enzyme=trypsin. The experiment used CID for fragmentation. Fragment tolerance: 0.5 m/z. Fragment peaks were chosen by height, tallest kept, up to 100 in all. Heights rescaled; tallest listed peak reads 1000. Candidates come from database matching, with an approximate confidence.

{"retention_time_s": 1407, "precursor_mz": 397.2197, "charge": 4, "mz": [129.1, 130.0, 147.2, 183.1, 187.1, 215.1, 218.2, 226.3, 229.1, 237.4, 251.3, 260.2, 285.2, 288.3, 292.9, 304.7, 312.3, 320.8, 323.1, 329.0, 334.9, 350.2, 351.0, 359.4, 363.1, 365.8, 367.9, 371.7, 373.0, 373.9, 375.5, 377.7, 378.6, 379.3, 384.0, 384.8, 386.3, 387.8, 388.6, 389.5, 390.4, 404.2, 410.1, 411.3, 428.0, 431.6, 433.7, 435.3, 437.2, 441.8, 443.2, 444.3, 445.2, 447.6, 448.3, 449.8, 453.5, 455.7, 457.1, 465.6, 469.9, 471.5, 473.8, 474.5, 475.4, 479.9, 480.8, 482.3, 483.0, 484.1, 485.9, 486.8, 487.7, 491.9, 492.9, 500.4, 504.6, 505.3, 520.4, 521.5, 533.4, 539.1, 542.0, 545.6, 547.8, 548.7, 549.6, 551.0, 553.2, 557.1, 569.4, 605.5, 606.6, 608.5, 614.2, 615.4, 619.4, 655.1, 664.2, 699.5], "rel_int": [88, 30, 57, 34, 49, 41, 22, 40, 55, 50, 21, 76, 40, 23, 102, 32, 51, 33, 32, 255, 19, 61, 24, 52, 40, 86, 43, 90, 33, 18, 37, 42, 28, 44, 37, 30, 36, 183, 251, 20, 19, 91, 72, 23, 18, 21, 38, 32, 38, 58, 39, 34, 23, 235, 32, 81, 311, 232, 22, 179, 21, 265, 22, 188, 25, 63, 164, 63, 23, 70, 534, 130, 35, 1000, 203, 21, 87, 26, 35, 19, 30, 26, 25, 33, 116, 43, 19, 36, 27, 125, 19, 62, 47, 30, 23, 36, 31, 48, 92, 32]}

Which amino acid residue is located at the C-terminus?
K, that is, lysine.

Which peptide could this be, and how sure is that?
LDKEHTYPKDVIK
P(correct): 99%
Competing matches: -

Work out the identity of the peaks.
491.9  y(12)+++
453.5  y(11)+++
474.5  y(4)
480.8  b(12)+++
557.1  b(9)++
547.8  b(9)-H2O++
664.2  b(11)++
371.7  b(9)+++
129.1  y(1)-H2O
260.2  y(2)
147.2  y(1)
229.1  b(2)
699.5  y(6)
475.4  y(4) M+1

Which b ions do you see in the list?
b2, b9, b11 and b12.

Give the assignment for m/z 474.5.
At m/z 474.5 the ion is y(4), which denotes the last 4 residues (DVIK), charge 1+.

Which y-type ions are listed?
y1, y2, y4, y6, y11 and y12.

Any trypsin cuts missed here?
Cleavage was missed after K3 and K9, for a total of 2.